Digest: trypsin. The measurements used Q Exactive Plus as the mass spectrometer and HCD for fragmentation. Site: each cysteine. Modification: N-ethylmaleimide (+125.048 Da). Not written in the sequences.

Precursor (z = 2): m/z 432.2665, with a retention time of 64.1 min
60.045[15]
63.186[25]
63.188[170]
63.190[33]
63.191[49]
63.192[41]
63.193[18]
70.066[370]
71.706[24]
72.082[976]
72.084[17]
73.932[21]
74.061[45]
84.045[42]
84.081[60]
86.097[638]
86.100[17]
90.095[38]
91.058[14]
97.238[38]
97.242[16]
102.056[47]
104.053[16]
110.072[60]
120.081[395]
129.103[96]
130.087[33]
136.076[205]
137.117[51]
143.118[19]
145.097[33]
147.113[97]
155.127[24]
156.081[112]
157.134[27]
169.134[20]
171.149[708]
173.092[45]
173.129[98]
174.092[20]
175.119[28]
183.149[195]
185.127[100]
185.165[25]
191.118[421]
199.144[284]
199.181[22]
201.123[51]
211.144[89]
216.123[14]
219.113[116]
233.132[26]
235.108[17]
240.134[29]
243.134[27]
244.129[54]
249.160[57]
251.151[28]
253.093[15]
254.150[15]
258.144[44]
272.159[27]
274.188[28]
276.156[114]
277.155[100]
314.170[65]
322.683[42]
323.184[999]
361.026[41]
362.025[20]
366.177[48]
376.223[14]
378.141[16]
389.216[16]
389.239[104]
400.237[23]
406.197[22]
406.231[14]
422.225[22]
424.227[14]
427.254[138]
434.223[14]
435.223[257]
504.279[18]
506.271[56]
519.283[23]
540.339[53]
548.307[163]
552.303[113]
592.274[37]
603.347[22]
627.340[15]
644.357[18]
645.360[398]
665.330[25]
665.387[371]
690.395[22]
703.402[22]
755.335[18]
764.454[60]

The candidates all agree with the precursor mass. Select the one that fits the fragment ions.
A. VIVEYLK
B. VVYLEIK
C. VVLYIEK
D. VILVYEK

The answer is C. Tally of matched b and y ions: 3 for A, 5 for B, 7 for C and 3 for D.

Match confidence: 99%
Ion assignments: y1+ 147.113; y2+ 276.156; y3+ 389.239; y4+ 552.303; y5+ 665.387; y6+ 764.454; b2+ 199.144; y1-H2O+ 129.103; y1-NH3+ 130.087; y2-H2O+ 258.144; a2+ 171.149; internal VLY 376.223; internal YIE 406.197; internal LYIE 519.283; immonium V 72.082; immonium E-H2O 84.045; immonium K-NH3 84.081; immonium L/I 86.097; immonium E 102.056; immonium Y 136.076